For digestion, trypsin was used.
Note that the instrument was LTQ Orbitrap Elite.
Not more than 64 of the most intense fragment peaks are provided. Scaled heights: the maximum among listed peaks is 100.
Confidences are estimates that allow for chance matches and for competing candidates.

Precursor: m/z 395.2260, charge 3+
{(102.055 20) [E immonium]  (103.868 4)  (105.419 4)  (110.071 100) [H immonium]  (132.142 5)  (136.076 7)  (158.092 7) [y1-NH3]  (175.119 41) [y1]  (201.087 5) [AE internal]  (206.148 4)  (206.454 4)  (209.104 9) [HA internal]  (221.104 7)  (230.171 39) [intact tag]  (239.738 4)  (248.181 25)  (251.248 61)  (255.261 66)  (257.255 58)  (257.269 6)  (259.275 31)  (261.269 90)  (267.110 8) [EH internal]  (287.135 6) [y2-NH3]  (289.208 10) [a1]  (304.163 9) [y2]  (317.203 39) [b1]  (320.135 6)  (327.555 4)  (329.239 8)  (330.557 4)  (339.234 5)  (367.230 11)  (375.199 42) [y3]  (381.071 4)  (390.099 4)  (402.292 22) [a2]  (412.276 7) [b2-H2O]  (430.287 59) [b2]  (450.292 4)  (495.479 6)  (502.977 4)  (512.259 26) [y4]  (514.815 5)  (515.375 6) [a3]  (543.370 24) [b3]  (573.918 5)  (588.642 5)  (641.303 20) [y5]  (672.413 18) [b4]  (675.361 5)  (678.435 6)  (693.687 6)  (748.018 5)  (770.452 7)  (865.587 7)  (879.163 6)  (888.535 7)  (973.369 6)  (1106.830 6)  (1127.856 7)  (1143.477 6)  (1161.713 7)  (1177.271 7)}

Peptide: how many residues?
Peptide length = 8 residues.

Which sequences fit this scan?
(tmt)-SLLEHAER
Estimated confidence: very high, 99%